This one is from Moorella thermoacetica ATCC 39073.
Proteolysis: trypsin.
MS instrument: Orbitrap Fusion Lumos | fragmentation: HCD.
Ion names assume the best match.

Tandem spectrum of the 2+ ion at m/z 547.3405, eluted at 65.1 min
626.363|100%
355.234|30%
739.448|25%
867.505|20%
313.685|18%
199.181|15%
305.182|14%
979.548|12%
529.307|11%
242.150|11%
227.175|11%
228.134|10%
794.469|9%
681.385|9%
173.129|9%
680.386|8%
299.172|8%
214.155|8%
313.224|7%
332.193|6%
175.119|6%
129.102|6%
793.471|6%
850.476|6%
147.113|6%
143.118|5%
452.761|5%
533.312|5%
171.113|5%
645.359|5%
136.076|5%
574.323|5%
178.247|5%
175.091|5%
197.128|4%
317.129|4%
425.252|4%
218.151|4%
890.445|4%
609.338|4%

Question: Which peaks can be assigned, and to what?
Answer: {"y1 +R": 175.119, "y5": 529.307, "y6 +P": 626.363, "y6++": 313.685, "y7 +L": 739.448, "y8 +Q": 867.505, "b2 +IL": 227.175, "b3 +Q": 355.234, "y6-NH3": 609.338, "y8-NH3": 850.476, "y8-H2O++": 425.252, "a2": 199.181, "internal LG-CO": 143.118, "internal LG": 171.113, "internal LQ-CO": 214.155, "internal LQ": 242.150}

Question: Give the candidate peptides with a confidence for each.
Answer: ILQLPPSLGR
Match probability: 0.99
Alternative assignments: none in contention

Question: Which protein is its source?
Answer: Copper amine oxidase-like protein (Moth_1790, Q2RHJ8), residues 116 to 125 (shared; other genes: 2).

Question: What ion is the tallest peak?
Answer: Identity of m/z 626.363: y6 - the last 6 residues (PPSLGR), charge 1+.

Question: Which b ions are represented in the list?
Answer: b2 and b3.

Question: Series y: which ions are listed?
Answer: y1, y5, y6, y7 and y8.